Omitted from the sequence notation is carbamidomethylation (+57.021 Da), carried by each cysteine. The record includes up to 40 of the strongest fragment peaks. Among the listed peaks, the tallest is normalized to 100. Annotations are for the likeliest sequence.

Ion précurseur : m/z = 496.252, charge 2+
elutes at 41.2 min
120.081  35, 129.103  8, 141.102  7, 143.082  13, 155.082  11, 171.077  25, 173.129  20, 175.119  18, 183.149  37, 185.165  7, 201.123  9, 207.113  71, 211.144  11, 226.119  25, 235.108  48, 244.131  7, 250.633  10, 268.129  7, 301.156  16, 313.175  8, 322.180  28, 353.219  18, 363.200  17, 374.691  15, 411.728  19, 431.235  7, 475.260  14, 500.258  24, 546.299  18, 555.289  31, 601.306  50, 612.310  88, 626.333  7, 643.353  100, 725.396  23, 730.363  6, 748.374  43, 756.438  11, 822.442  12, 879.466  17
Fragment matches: 120.081 (Imm-F); 175.119 (y1); 226.119 (b2-H2O); 244.131 (b2); 250.633 (y4²⁺); 301.156 (y5²⁺); 363.200 (y3); 374.691 (y6²⁺); 431.235 (y7²⁺); 500.258 (y4); 601.306 (y5); 748.374 (y6)
Possible identities:
* (carb)-SLFTHTSR, 90%
Modified residues: carbamylation on the N-terminus
Backbone bonds with an ion: 6 of 7
Neutral mass: 990.489 Da
Stretches of unproven order: T6-S7

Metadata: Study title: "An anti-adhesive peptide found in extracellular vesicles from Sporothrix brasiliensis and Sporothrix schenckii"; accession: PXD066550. The sample under study is from Sporothrix sp. The digesting enzyme was trypsin. The peptide ions were fragmented by HCD; the mass spectrometer was Orbitrap Exploris 480.